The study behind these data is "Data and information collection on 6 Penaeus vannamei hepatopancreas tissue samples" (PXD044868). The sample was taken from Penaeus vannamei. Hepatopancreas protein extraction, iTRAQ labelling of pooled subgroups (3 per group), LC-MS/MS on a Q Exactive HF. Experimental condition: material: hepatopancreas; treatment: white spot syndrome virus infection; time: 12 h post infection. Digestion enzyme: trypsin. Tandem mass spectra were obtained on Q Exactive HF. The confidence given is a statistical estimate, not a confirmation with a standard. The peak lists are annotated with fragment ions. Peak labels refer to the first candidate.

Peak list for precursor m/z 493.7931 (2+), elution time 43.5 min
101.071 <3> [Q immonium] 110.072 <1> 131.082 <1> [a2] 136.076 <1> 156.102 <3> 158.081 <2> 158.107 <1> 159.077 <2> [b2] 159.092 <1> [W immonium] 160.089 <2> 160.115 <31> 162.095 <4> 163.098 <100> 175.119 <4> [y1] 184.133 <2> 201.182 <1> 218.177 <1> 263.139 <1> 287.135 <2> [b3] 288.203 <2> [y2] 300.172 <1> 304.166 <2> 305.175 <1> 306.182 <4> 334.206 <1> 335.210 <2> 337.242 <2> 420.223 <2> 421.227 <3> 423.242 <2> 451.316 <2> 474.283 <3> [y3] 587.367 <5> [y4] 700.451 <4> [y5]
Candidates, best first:
  TGQILWIR [90%]
Modified residues: none; Precursor mass error: +0.8 ppm; Matched intensity: 13%; Backbone bonds with an ion: 6 of 7; From protein: Calcium-transporting ATPase (C7M84_020569, A0A423SBP1); Location: 472-479; Taxon: Penaeus vannamei; Precursor neutral mass: 985.572 Da